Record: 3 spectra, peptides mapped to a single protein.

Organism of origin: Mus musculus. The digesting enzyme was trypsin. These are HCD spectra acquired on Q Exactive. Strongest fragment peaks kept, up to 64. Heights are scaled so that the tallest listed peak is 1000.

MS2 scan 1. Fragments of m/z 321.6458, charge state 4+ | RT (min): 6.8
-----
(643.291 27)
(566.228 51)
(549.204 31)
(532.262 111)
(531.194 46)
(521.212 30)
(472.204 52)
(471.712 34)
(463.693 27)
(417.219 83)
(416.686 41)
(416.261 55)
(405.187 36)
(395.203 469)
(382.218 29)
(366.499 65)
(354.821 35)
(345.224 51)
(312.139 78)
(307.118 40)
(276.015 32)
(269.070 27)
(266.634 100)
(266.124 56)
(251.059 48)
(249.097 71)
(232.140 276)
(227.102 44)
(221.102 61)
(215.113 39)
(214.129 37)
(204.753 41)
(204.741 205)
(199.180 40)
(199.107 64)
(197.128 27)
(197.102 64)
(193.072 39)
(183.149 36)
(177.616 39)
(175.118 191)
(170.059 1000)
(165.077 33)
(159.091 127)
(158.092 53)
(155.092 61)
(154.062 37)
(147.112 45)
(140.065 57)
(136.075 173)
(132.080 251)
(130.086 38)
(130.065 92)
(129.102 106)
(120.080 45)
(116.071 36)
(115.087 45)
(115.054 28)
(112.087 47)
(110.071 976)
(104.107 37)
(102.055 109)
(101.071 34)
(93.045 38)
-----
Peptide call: WHQGNEHYGR
Probability correct: 99%
Other candidates: -
Peak assignments: imm. Q = 101.07; imm. E = 102.06; imm. H = 110.07; imm. R-NH3 = 112.09; imm. Y = 136.08; y_1-NH3 = 158.09; imm. W = 159.09; y_1 = 175.12; y_2-H2O = 214.13; y_2-NH3 = 215.11; y_2 = 232.14; int HQ = 266.12; y_4²⁺ = 266.63; b_5²⁺ = 312.14; y_9³⁺ = 366.50; y_3 = 395.20; y_7²⁺ = 416.69; y_8-H2O²⁺ = 471.71; y_8-NH3²⁺ = 472.20; y_4 = 532.26; y_5-H2O = 643.29

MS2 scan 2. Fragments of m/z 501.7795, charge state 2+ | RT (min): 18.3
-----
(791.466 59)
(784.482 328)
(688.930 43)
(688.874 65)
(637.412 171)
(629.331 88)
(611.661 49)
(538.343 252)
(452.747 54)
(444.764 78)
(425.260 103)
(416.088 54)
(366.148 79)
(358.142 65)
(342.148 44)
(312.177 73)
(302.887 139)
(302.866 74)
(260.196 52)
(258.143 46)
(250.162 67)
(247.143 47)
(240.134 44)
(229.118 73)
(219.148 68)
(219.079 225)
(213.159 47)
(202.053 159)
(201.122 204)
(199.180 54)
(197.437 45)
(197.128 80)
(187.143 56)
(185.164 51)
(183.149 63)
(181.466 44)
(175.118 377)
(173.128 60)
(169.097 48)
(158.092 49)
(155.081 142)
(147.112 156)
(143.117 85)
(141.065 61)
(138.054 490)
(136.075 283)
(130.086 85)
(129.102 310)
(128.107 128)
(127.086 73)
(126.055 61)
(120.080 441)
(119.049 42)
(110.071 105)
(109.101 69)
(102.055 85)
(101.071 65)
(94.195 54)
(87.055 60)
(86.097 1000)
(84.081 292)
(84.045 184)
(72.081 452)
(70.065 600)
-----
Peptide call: AM[Oxidation]FVLLHR
Probability correct: 99%
Other candidates: -
Peak assignments: imm. V = 72.08; imm. L/I = 86.10; imm. H = 110.07; imm. F = 120.08; b_2-CH4SO = 155.08; y_1-NH3 = 158.09; y_1 = 175.12; int VL-CO = 185.16; int VL = 213.16; b_2 = 219.08; int FV-CO = 219.15; int FV = 247.14; y_2 = 312.18; b_3 = 366.15; y_3 = 425.26; y_4 = 538.34; y_5 = 637.41; y_6 = 784.48

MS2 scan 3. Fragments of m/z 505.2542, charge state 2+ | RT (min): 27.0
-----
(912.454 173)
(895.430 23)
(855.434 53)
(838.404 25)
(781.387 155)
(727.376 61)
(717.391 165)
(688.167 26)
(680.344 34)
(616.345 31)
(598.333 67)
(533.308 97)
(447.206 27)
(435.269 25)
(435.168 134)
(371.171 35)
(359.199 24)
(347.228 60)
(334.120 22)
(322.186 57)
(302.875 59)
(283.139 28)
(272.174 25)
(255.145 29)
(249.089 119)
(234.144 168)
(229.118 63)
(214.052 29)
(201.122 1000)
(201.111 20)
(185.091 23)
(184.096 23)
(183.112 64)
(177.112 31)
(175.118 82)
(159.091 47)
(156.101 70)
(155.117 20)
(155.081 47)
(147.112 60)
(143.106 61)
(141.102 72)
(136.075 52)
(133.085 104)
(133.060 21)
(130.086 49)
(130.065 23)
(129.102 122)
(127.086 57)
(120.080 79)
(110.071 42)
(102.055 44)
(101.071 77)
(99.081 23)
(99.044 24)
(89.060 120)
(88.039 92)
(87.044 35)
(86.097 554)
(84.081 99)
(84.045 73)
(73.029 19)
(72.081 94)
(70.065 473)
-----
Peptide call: DITM[Oxidation]WLSK
Probability correct: 99%
Other candidates: -
Peak assignments: imm. K-NH3 = 84.08; imm. L/I = 86.10; a_1 = 88.04; y_1-H2O = 129.10; y_1-NH3 = 130.09; y_1 = 147.11; imm. W = 159.09; a_2 = 201.12; b_2 = 229.12; y_2 = 234.14; int TM[Oxidation] = 249.09; int M[Oxidation]W = 334.12; y_3 = 347.23; int TM[Oxidation]W = 435.17; int M[Oxidation]WL = 447.21; y_4 = 533.31; y_5-CH4SO = 616.35; y_5 = 680.34; y_6-CH4SO = 717.39; y_6 = 781.39

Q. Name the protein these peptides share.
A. Ryanodine receptor 2 (Ryr2, E9Q401).